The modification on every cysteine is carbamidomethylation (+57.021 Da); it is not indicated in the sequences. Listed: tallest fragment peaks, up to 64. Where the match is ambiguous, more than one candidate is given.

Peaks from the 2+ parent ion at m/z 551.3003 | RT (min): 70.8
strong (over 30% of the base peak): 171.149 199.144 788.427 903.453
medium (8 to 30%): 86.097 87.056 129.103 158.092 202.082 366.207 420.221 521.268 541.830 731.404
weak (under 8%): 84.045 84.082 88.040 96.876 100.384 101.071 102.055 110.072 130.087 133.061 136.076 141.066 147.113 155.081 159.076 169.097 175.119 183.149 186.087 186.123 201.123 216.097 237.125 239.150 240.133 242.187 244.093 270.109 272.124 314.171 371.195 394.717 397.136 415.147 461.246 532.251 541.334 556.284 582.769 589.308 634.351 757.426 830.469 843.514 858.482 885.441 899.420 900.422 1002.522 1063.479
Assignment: VVDGPITGSTR
Reliability: 0.99
Mods: none
Error: +3.1 ppm
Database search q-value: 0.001
Measured neutral mass: 1100.586 Da
Cleavage: one end was not made by the enzyme
Residues the ladder does not order: G8-T10
Annotated peaks:
imm L/I: 86.097
imm D: 88.040
int(TG-H2O): 141.066
int(GP): 155.081
y1-NH3: 158.092
int(TG): 159.076
a2: 171.149
y1: 175.119
b2: 199.144
int(DGP): 270.109
int(VDG): 272.124
b3: 314.171
y7(2+): 366.207
b4: 371.195
y8(2+): 394.717
y4: 420.221
y5: 521.268
y6: 634.351
y7: 731.404
y8: 788.427
y9-H2O: 885.441
y9: 903.453
y10: 1002.522

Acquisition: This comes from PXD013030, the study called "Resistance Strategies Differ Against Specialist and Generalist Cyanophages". The sample: organism: Synechococcus; treatment: cyanophage infection. The protease used was trypsin. Which instrument and fragmentation? Q Exactive and HCD.